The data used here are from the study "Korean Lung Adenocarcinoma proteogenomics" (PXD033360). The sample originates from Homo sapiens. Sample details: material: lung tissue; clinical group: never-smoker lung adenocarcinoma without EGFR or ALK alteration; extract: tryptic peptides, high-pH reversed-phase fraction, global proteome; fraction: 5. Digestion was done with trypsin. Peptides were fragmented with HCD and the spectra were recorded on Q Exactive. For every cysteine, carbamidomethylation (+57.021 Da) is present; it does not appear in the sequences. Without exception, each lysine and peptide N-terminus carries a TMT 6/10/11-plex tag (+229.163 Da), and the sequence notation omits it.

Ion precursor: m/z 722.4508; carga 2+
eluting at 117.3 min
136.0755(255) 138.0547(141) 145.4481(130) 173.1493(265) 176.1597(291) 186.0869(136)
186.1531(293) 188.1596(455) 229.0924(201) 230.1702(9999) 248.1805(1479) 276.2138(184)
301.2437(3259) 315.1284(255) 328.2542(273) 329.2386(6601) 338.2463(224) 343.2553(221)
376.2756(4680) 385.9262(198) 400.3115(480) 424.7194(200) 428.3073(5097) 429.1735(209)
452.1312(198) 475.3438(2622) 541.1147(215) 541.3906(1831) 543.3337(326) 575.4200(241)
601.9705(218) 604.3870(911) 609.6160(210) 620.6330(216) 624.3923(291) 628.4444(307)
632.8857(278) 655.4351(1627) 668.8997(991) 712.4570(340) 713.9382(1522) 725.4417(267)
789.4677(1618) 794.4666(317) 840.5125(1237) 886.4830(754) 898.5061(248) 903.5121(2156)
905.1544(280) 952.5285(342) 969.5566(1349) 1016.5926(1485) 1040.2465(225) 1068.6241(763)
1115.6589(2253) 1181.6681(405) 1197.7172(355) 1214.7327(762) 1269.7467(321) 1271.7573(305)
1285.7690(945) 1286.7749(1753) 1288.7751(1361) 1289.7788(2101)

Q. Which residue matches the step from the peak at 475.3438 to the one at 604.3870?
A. The gap amounts to 129.0432; the matching residue is glutamate (E) at residue mass 129.0426.

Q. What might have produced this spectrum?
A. VVINGQEVK
Match probability: 99%

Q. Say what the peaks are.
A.
  376.2756 y1
  475.3438 y2
  604.3870 y3
  789.4677 y5
  903.5121 y6
  1016.5926 y7
  1115.6589 y8
  329.2386 b1
  428.3073 b2
  541.3906 b3
  655.4351 b4
  712.4570 b5
  840.5125 b6
  969.5566 b7
  1068.6241 b8
  886.4830 y6-NH3
  952.5285 b7-NH3
  301.2437 a1
  400.3115 a2
  713.9382 p-NH3^2
  186.0869 int GQ
  315.1284 int GQE
  429.1735 int NGQE
  230.1702 whole tag